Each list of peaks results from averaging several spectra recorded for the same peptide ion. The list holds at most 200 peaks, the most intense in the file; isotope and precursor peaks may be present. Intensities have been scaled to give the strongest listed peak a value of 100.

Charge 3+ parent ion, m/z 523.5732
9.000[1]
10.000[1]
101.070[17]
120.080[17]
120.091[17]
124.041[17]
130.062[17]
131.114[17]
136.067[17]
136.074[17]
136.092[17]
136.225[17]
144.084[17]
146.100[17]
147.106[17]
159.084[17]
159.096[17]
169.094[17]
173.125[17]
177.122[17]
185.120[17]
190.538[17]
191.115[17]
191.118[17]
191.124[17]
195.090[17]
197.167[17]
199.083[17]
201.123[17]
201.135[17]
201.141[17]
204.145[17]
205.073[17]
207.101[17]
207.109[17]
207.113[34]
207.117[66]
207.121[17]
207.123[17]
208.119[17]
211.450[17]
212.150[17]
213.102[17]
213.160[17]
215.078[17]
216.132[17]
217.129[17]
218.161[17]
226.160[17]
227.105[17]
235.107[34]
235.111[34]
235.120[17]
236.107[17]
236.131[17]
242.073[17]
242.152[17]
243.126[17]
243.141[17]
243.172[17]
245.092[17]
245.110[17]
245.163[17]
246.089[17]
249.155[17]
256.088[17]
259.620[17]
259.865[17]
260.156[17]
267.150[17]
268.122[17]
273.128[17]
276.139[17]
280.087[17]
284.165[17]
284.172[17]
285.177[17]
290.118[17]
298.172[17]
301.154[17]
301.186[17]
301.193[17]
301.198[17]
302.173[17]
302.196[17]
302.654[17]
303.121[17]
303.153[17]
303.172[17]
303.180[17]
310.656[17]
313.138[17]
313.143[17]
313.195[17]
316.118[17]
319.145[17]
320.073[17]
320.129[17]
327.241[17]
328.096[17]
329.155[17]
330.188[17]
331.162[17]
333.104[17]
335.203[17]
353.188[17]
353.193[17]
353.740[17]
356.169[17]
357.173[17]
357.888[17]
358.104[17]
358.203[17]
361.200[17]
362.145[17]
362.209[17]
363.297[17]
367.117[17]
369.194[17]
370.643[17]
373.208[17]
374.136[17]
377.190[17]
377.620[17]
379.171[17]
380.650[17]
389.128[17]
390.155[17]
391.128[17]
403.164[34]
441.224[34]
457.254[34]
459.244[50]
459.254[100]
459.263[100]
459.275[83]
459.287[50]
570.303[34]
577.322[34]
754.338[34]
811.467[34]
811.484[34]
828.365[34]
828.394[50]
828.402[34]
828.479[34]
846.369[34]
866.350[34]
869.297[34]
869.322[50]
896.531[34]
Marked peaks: 362.209 -> y3 +QSK, 459.254 -> y4 +P, 235.107 -> b2 +YA, 869.322 -> b7, 216.132 -> y2-18, 570.303 -> y5-17, 403.164 -> b3-18, 207.113 -> a2, 101.070 -> Q immonium, 136.074 -> Y immonium
Top hit: YAWGM(ox)DELQPQSK
P(correct): 0.60
Runners-up: YAW(ox)GMDELQPQSK, probability 0.25

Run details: organism=Zea mays. Dissociation method: CID.